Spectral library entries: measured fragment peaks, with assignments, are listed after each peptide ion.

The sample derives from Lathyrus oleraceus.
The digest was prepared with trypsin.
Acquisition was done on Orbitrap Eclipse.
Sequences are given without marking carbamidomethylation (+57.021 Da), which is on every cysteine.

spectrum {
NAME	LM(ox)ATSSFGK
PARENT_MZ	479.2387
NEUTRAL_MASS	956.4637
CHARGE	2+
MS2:
84.044 ; intensité 16 | 84.081 ; intensité 41 imm. K-17 | 86.096 ; intensité 83 imm. L/I | 102.055 ; intensité 9 | 110.071 ; intensité 7 | 120.081 ; intensité 39 imm. F | 127.087 ; intensité 3 | 129.066 ; intensité 3
129.102 ; intensité 51 y1-18 | 130.086 ; intensité 19 y1-17 | 131.082 ; intensité 3 | 136.076 ; intensité 15 | 141.066 ; intensité 3 | 141.102 ; intensité 4 | 145.097 ; intensité 3 | 147.113 ; intensité 23 y1
155.082 ; intensité 13 | 158.093 ; intensité 3 | 159.076 ; intensité 3 | 165.102 ; intensité 4 | 169.097 ; intensité 6 | 169.134 ; intensité 15 | 173.092 ; intensité 10 | 175.119 ; intensité 12
180.102 ; intensité 100 | 183.077 ; intensité 6 | 185.092 ; intensité 4 | 185.165 ; intensité 6 | 186.124 ; intensité 9 y2-18 | 191.085 ; intensité 5 | 197.129 ; intensité 25 b2-64 | 203.103 ; intensité 7
204.134 ; intensité 26 y2 | 210.026 ; intensité 9 | 215.140 ; intensité 5 | 217.119 ; intensité 5 | 219.080 ; intensité 6 | 226.021 ; intensité 9 | 231.098 ; intensité 6 | 232.140 ; intensité 3
235.108 ; intensité 3 | 240.134 ; intensité 4 | 244.099 ; intensité 3 | 261.127 ; intensité 23 b2 | 263.104 ; intensité 4 | 268.166 ; intensité 4 b3-64 | 311.136 ; intensité 3 | 312.120 ; intensité 4
329.146 ; intensité 4 | 332.162 ; intensité 4 b3 | 351.204 ; intensité 20 y3 | 371.121 ; intensité 16 | 381.693 ; intensité 5 | 383.179 ; intensité 4 | 389.132 ; intensité 33 | 390.699 ; intensité 21 y8-64^2
401.190 ; intensité 11 | 413.693 ; intensité 3 y8-18^2 | 417.126 ; intensité 17 | 422.698 ; intensité 5 y8^2 | 435.137 ; intensité 14 | 438.236 ; intensité 16 y4 | 444.220 ; intensité 3 | 447.241 ; intensité 27 p-64^2
458.203 ; intensité 3 | 466.231 ; intensité 4 | 470.238 ; intensité 3 p-18^2 | 472.913 ; intensité 3 | 473.242 ; intensité 9 | 473.574 ; intensité 4 | 476.212 ; intensité 4 | 496.265 ; intensité 3
507.258 ; intensité 3 y5-18 | 514.273 ; intensité 9 | 515.277 ; intensité 11 | 525.268 ; intensité 26 y5 | 543.279 ; intensité 3 b6-64 | 543.749 ; intensité 3 | 544.246 ; intensité 6 | 579.290 ; intensité 7
581.285 ; intensité 3 | 589.791 ; intensité 3 | 607.286 ; intensité 6 | 608.301 ; intensité 4 y6-18 | 626.316 ; intensité 29 y6 | 627.353 ; intensité 5 | 628.361 ; intensité 9 | 636.303 ; intensité 4
643.291 ; intensité 5 | 645.311 ; intensité 3 | 661.320 ; intensité 4 | 679.342 ; intensité 11 y7-18 | 697.353 ; intensité 96 y7 | 707.341 ; intensité 5 | 739.392 ; intensité 3 | 757.401 ; intensité 6
768.370 ; intensité 3 | 769.372 ; intensité 4 | 780.389 ; intensité 23 y8-64 | 844.388 ; intensité 17 y8
}
Certainty: 99%

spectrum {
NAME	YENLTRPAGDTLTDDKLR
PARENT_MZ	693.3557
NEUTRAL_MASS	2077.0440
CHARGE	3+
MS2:
119.049 ; intensité 2 | 129.102 ; intensité 2 | 136.075 ; intensité 50 imm. Y | 145.097 ; intensité 1 | 147.044 ; intensité 1 | 175.119 ; intensité 7 y1 | 187.144 ; intensité 2 internal LT-28 | 200.139 ; intensité 3 y3-17^2
202.086 ; intensité 4 | 215.139 ; intensité 1 internal LT | 241.128 ; intensité 1 | 244.093 ; intensité 1 internal EN | 247.106 ; intensité 1 | 265.118 ; intensité 38 a2 | 266.167 ; intensité 1 y4^2 | 288.203 ; intensité 2 y2
293.113 ; intensité 22 b2 | 341.146 ; intensité 1 internal PAGD | 374.203 ; intensité 6 y6^2 | 407.156 ; intensité 10 b3 | 416.298 ; intensité 13 y3 | 430.746 ; intensité 4 y7^2 | 472.262 ; intensité 1 y8-18^2 | 481.270 ; intensité 3 y8^2
485.283 ; intensité 3 internal NLTR | 492.245 ; intensité 2 | 531.325 ; intensité 12 y4 | 538.782 ; intensité 1 y9^2 | 590.314 ; intensité 1 | 595.985 ; intensité 2 y16^3 | 596.319 ; intensité 3 y16^3 M+1 | 598.295 ; intensité 2
600.786 ; intensité 2 b11-18^2 | 609.791 ; intensité 3 b11^2 | 614.322 ; intensité 1 | 633.332 ; intensité 2 | 639.000 ; intensité 3 y17^3 | 642.333 ; intensité 1 y12-18^2 | 646.351 ; intensité 12 y5 | 651.337 ; intensité 3 y12^2
652.827 ; intensité 3 | 681.338 ; intensité 1 | 681.678 ; intensité 3 | 684.821 ; intensité 4 | 687.349 ; intensité 3 p-18^3 | 687.683 ; intensité 7 p-17^3 | 699.346 ; intensité 1 | 711.378 ; intensité 2
720.884 ; intensité 1 | 729.389 ; intensité 7 y13^2 | 730.375 ; intensité 2 y6-17 | 747.398 ; intensité 34 y6 | 770.908 ; intensité 2 y14-18^2 | 771.399 ; intensité 4 y14-17^2 | 777.388 ; intensité 5 b6 | 779.911 ; intensité 26 y14^2
812.427 ; intensité 1 | 825.420 ; intensité 6 | 827.442 ; intensité 2 y15-18^2 | 827.950 ; intensité 3 y15-18^2 M+1 | 836.453 ; intensité 17 y15^2 | 841.438 ; intensité 2 | 860.481 ; intensité 9 y7 | 871.457 ; intensité 2
876.450 ; intensité 2 | 884.468 ; intensité 7 y16-18^2 | 884.966 ; intensité 12 y16-17^2 | 893.474 ; intensité 83 y16^2 | 893.976 ; intensité 100 y16^2 M+1 | 898.958 ; intensité 2 | 899.461 ; intensité 4 | 908.450 ; intensité 2
926.468 ; intensité 3 | 940.476 ; intensité 2 | 945.479 ; intensité 1 b8 | 948.990 ; intensité 8 y17-18^2 | 949.487 ; intensité 13 y17-17^2 | 954.465 ; intensité 3 | 957.995 ; intensité 27 y17^2 | 958.496 ; intensité 39 y17^2 M+1
961.527 ; intensité 8 y8 | 963.481 ; intensité 6 | 972.435 ; intensité 4 | 1002.490 ; intensité 1 b9 | 1028.506 ; intensité 1 | 1037.482 ; intensité 1 | 1039.545 ; intensité 1 | 1100.495 ; intensité 2 b10-17
1101.486 ; intensité 4 | 1117.522 ; intensité 9 b10 | 1133.581 ; intensité 3 y10 | 1143.526 ; intensité 1 | 1174.543 ; intensité 1 | 1200.561 ; intensité 3 b11-18 | 1218.570 ; intensité 7 b11 | 1255.625 ; intensité 2
1283.658 ; intensité 1 y12-18 | 1301.665 ; intensité 7 y12 | 1331.648 ; intensité 2 b12 | 1370.652 ; intensité 2
}
Certainty: 99%

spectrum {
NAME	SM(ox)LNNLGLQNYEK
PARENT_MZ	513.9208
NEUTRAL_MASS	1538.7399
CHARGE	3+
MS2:
101.071 ; intensité 3 imm. Q | 120.081 ; intensité 14 | 129.102 ; intensité 13 y1-18 | 130.086 ; intensité 9 y1-17 | 136.039 ; intensité 4 | 136.075 ; intensité 18 imm. Y | 143.081 ; intensité 3 | 143.118 ; intensité 14 internal LG-28
147.113 ; intensité 13 y1 | 154.050 ; intensité 7 | 171.076 ; intensité 2 b2-64 | 171.113 ; intensité 4 internal LG | 175.119 ; intensité 4 | 200.037 ; intensité 4 | 212.067 ; intensité 3 | 213.066 ; intensité 9
218.048 ; intensité 2 | 223.072 ; intensité 3 | 225.098 ; intensité 4 | 226.082 ; intensité 3 | 228.134 ; intensité 5 internal LN | 229.093 ; intensité 3 internal NN | 235.075 ; intensité 29 b2 | 240.135 ; intensité 3
242.150 ; intensité 4 internal LQ | 243.109 ; intensité 8 internal QN | 250.119 ; intensité 4 internal NY-28 | 258.145 ; intensité 11 y2-18 | 261.125 ; intensité 3 internal M(ox)L | 261.159 ; intensité 2 | 266.115 ; intensité 3 | 276.156 ; intensité 10 y2
278.114 ; intensité 5 internal NY | 287.070 ; intensité 25 | 288.627 ; intensité 3 | 293.115 ; intensité 3 internal YE | 297.155 ; intensité 3 | 299.172 ; intensité 4 internal GLQ | 314.143 ; intensité 4 | 322.657 ; intensité 5
325.151 ; intensité 4 | 332.159 ; intensité 5 y5-18^2 | 342.177 ; intensité 12 internal LNN | 344.124 ; intensité 3 | 348.159 ; intensité 14 b3 | 356.193 ; intensité 3 internal LQN | 361.151 ; intensité 4 | 372.158 ; intensité 2
383.101 ; intensité 3 | 389.146 ; intensité 5 internal NYE-18 | 405.178 ; intensité 3 | 406.173 ; intensité 5 internal QNY | 407.158 ; intensité 3 internal NYE | 413.213 ; intensité 3 internal GLQN | 434.206 ; intensité 3 a4 | 439.219 ; intensité 17 y3
442.278 ; intensité 3 | 450.200 ; intensité 10 | 461.218 ; intensité 7 | 462.202 ; intensité 17 b4 | 489.213 ; intensité 3 internal M(ox)LNN | 495.221 ; intensité 6 | 496.186 ; intensité 2 | 505.264 ; intensité 3
506.241 ; intensité 5 | 512.247 ; intensité 9 b5-64 | 517.207 ; intensité 5 | 531.229 ; intensité 8 | 535.220 ; intensité 4 | 536.237 ; intensité 6 y4-17 | 541.208 ; intensité 3 | 542.195 ; intensité 4
548.256 ; intensité 6 | 553.262 ; intensité 32 y4 | 558.237 ; intensité 4 b5-18 | 559.221 ; intensité 24 b5-17 | 576.246 ; intensité 73 b5 | 646.285 ; intensité 3 | 648.300 ; intensité 5 | 663.310 ; intensité 15 y5-18
664.295 ; intensité 37 y5-17 | 665.316 ; intensité 9 | 681.320 ; intensité 41 y5 | 682.333 ; intensité 5 | 688.294 ; intensité 2 | 689.326 ; intensité 3 b6 | 694.289 ; intensité 2 | 701.324 ; intensité 2
705.326 ; intensité 3 | 711.315 ; intensité 4 | 712.299 ; intensité 5 | 728.339 ; intensité 3 b7-18 | 729.325 ; intensité 12 b7-17 | 746.350 ; intensité 7 b7 | 794.404 ; intensité 25 y6 | 834.398 ; intensité 8 y7-17
851.425 ; intensité 100 y7 | 856.486 ; intensité 8 | 879.427 ; intensité 3 | 964.511 ; intensité 3 y8
}
Certainty: 99%

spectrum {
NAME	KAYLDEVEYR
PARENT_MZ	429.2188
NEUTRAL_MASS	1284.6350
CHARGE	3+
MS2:
88.039 ; intensité 2 imm. D | 102.055 ; intensité 12 imm. E | 112.087 ; intensité 2 imm. R-17 | 115.086 ; intensité 2 | 116.071 ; intensité 3 | 120.081 ; intensité 13 | 128.107 ; intensité 2 | 129.102 ; intensité 14
130.050 ; intensité 4 | 130.086 ; intensité 3 | 136.076 ; intensité 17 imm. Y | 147.113 ; intensité 3 | 155.118 ; intensité 3 | 157.133 ; intensité 2 | 158.092 ; intensité 13 y1-17 | 173.129 ; intensité 2
175.119 ; intensité 30 y1 | 182.129 ; intensité 3 b2-18 | 183.113 ; intensité 10 b2-17 | 185.056 ; intensité 2 | 195.113 ; intensité 2 | 197.165 ; intensité 3 | 199.108 ; intensité 3 | 200.139 ; intensité 4 b2
201.123 ; intensité 6 internal LD-28 | 203.103 ; intensité 3 | 206.092 ; intensité 4 | 207.113 ; intensité 5 internal AY-28 | 217.082 ; intensité 3 internal DE-28 | 219.150 ; intensité 2 | 225.111 ; intensité 5 y3-18^2 | 229.119 ; intensité 5 internal LD
235.108 ; intensité 3 internal AY | 245.077 ; intensité 7 internal DE | 247.108 ; intensité 9 | 247.144 ; intensité 5 | 249.160 ; intensité 5 internal YL-28 | 265.119 ; intensité 6 | 275.103 ; intensité 2 | 277.156 ; intensité 3 internal YL
280.130 ; intensité 2 | 283.651 ; intensité 2 y4^2 | 298.141 ; intensité 2 | 311.172 ; intensité 2 | 312.156 ; intensité 2 | 313.224 ; intensité 2 | 321.156 ; intensité 12 y2-17 | 335.208 ; intensité 3 a3
338.183 ; intensité 73 y2 | 345.193 ; intensité 7 b3-18 | 346.177 ; intensité 3 b3-17 | 348.191 ; intensité 2 internal AYL | 358.162 ; intensité 3 internal LDE | 363.203 ; intensité 19 b3 | 369.696 ; intensité 3 | 373.207 ; intensité 2
378.209 ; intensité 5 | 387.212 ; intensité 2 | 389.184 ; intensité 2 | 392.183 ; intensité 4 internal YLD | 393.214 ; intensité 2 | 432.189 ; intensité 6 | 448.293 ; intensité 6 a4 | 449.215 ; intensité 24 y3-18
450.202 ; intensité 5 y3-17 | 458.273 ; intensité 2 b4-18 | 460.220 ; intensité 2 | 463.219 ; intensité 2 internal AYLD | 467.226 ; intensité 100 y3 | 473.289 ; intensité 2 | 474.236 ; intensité 3 | 476.288 ; intensité 19 b4
478.231 ; intensité 4 | 492.247 ; intensité 2 | 521.226 ; intensité 5 internal YLDE | 545.306 ; intensité 3 | 546.300 ; intensité 2 | 556.275 ; intensité 2 b9^2 | 557.293 ; intensité 2 | 563.318 ; intensité 2 a5
566.294 ; intensité 37 y4 | 573.304 ; intensité 6 b5-18 | 574.288 ; intensité 2 b5-17 | 591.314 ; intensité 29 b5 | 607.273 ; intensité 5 | 627.325 ; intensité 2 | 657.339 ; intensité 2 | 673.405 ; intensité 7
674.354 ; intensité 2 | 675.342 ; intensité 2 | 677.325 ; intensité 10 y5-18 | 692.361 ; intensité 8 a6 | 695.336 ; intensité 11 y5 | 702.349 ; intensité 10 b6-18 | 720.357 ; intensité 27 b6 | 726.430 ; intensité 2
743.438 ; intensité 3 | 744.443 ; intensité 17 | 810.363 ; intensité 4 y6 | 819.426 ; intensité 2 b7
}
Certainty: 99%

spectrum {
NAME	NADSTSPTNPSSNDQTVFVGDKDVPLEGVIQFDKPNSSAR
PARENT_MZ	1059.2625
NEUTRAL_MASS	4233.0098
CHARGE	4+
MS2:
129.102 ; intensité 4 internal VG-28 | 141.066 ; intensité 3 | 157.097 ; intensité 4 internal VG | 158.092 ; intensité 9 a2 | 169.061 ; intensité 7 b2-17 | 175.119 ; intensité 4 y1 | 181.496 ; intensité 4 | 186.087 ; intensité 21 b2
295.141 ; intensité 8 internal PTN-18 | 301.115 ; intensité 9 b3 | 313.151 ; intensité 13 internal PTN | 339.132 ; intensité 4 | 340.189 ; intensité 4 internal PLE | 343.126 ; intensité 3 | 370.135 ; intensité 7 b4-18 | 371.120 ; intensité 4 b4-17
388.146 ; intensité 14 b4 | 400.183 ; intensité 4 internal SPTN | 416.178 ; intensité 3 internal GDKD | 453.174 ; intensité 6 | 454.159 ; intensité 4 | 471.183 ; intensité 9 b5-18 | 489.195 ; intensité 5 b5 | 496.280 ; intensité 4 internal PLEGV
497.236 ; intensité 3 internal PTNPS | 501.196 ; intensité 6 internal PSSND | 511.258 ; intensité 3 y9^2 | 515.246 ; intensité 6 | 523.181 ; intensité 5 | 540.208 ; intensité 8 | 541.194 ; intensité 7 | 558.218 ; intensité 14 b6-18
559.212 ; intensité 5 | 575.282 ; intensité 5 y10^2 | 576.228 ; intensité 8 b6 | 614.309 ; intensité 4 | 631.318 ; intensité 27 y6 | 631.828 ; intensité 8 y11^2 | 709.871 ; intensité 5 y13^2 | 712.290 ; intensité 5
759.412 ; intensité 33 y7 | 761.379 ; intensité 6 | 811.347 ; intensité 4 | 829.369 ; intensité 6 | 874.439 ; intensité 14 y8 | 879.463 ; intensité 28 y16^2 | 882.308 ; intensité 4 | 888.375 ; intensité 4 b9
911.451 ; intensité 5 | 915.709 ; intensité 16 | 915.954 ; intensité 7 | 928.998 ; intensité 10 y17^2 | 937.466 ; intensité 8 | 976.445 ; intensité 4 | 986.505 ; intensité 6 y18^2 | 1010.500 ; intensité 6
1021.510 ; intensité 23 y9 | 1026.191 ; intensité 5 | 1041.503 ; intensité 4 | 1050.545 ; intensité 14 | 1055.208 ; intensité 12 | 1055.526 ; intensité 7 | 1084.203 ; intensité 10 | 1084.522 ; intensité 4
1108.578 ; intensité 7 | 1110.562 ; intensité 11 | 1116.233 ; intensité 21 y31^3 | 1116.560 ; intensité 100 | 1136.587 ; intensité 17 y21^2 | 1137.084 ; intensité 31 y21^2 M+1 | 1149.563 ; intensité 24 y10 | 1154.576 ; intensité 15
1157.581 ; intensité 4 | 1186.115 ; intensité 6 y22^2 | 1186.616 ; intensité 11 y22^2 M+1 | 1214.606 ; intensité 7 | 1220.273 ; intensité 11 y34^3 | 1220.607 ; intensité 56 | 1249.619 ; intensité 16 | 1259.653 ; intensité 15 y23^2
1260.153 ; intensité 31 y23^2 M+1 | 1262.649 ; intensité 15 y11 | 1309.197 ; intensité 4 y24^2 | 1309.690 ; intensité 8 y24^2 M+1 | 1359.704 ; intensité 5 y25^2 | 1360.210 ; intensité 10 y25^2 M+1 | 1394.712 ; intensité 6 | 1415.726 ; intensité 5
1418.739 ; intensité 10 y13 | 1424.241 ; intensité 8 | 1424.725 ; intensité 4 | 1481.754 ; intensité 4 | 1490.694 ; intensité 4 | 1538.749 ; intensité 5 | 1582.287 ; intensité 5 | 1589.746 ; intensité 4
1590.734 ; intensité 4 | 1625.797 ; intensité 5 | 1674.329 ; intensité 14 | 1757.920 ; intensité 8 y16
}
Certainty: 99%

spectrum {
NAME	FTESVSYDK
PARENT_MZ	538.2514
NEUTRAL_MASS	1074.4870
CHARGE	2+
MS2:
84.044 ; intensité 6 imm. E-18 | 84.081 ; intensité 6 imm. K-17 | 86.096 ; intensité 4 | 101.071 ; intensité 1 | 102.055 ; intensité 4 imm. E | 103.054 ; intensité 2 | 110.071 ; intensité 1 | 113.035 ; intensité 1
120.081 ; intensité 100 imm. F | 129.066 ; intensité 3 | 129.102 ; intensité 8 y1-18 | 130.086 ; intensité 5 y1-17 | 136.076 ; intensité 4 imm. Y | 143.118 ; intensité 1 | 147.113 ; intensité 8 y1 | 159.091 ; intensité 3
159.112 ; intensité 2 internal SV-28 | 171.076 ; intensité 2 | 173.129 ; intensité 2 | 175.119 ; intensité 4 | 176.107 ; intensité 38 | 186.092 ; intensité 5 | 187.108 ; intensité 2 internal SV | 195.077 ; intensité 1
198.087 ; intensité 1 | 199.071 ; intensité 2 internal ES-18 | 201.123 ; intensité 2 | 203.103 ; intensité 4 | 203.119 ; intensité 1 | 213.087 ; intensité 3 | 216.098 ; intensité 8 | 217.081 ; intensité 1 internal ES
221.129 ; intensité 47 a2 | 223.107 ; intensité 2 internal SY-28 | 226.119 ; intensité 1 | 231.113 ; intensité 16 b2-18 | 241.083 ; intensité 2 | 244.130 ; intensité 2 y2-18 | 244.166 ; intensité 1 | 249.124 ; intensité 16 b2
251.102 ; intensité 2 internal SY | 252.135 ; intensité 1 | 256.130 ; intensité 1 internal SVS-18 | 259.093 ; intensité 2 | 262.140 ; intensité 14 y2 | 274.141 ; intensité 1 internal SVS | 298.141 ; intensité 3 | 300.121 ; intensité 3 internal TES-18
304.162 ; intensité 3 | 310.105 ; intensité 2 | 318.131 ; intensité 2 internal TES | 328.115 ; intensité 3 | 332.161 ; intensité 1 | 353.144 ; intensité 1 | 360.156 ; intensité 5 b3-18 | 366.130 ; intensité 5 internal SYD
367.162 ; intensité 2 | 375.167 ; intensité 1 | 381.140 ; intensité 2 | 385.172 ; intensité 4 | 399.151 ; intensité 2 | 399.200 ; intensité 1 | 403.176 ; intensité 1 | 425.203 ; intensité 12 y3
430.749 ; intensité 2 | 433.205 ; intensité 4 | 444.221 ; intensité 1 | 447.186 ; intensité 2 b4-18 | 455.712 ; intensité 2 y8-18^2 | 465.198 ; intensité 3 b4 | 494.232 ; intensité 4 | 512.236 ; intensité 32 y4
520.251 ; intensité 2 | 521.243 ; intensité 2 | 529.250 ; intensité 4 p-18^2 | 529.780 ; intensité 2 | 530.222 ; intensité 1 | 541.309 ; intensité 3 | 542.313 ; intensité 3 | 546.289 ; intensité 9
593.291 ; intensité 1 y5-18 | 611.304 ; intensité 12 y5 | 655.398 ; intensité 2 | 659.374 ; intensité 6 | 680.324 ; intensité 1 y6-18 | 681.277 ; intensité 1 | 698.336 ; intensité 36 y6 | 711.414 ; intensité 2
712.417 ; intensité 5 | 713.417 ; intensité 5 | 730.408 ; intensité 3 | 809.368 ; intensité 14 y7-18 | 817.441 ; intensité 7 | 827.378 ; intensité 62 y7 | 859.485 ; intensité 3 | 860.489 ; intensité 8
910.418 ; intensité 4 y8-18 | 928.425 ; intensité 31 y8 | 938.410 ; intensité 5 | 985.489 ; intensité 1
}
Certainty: 99%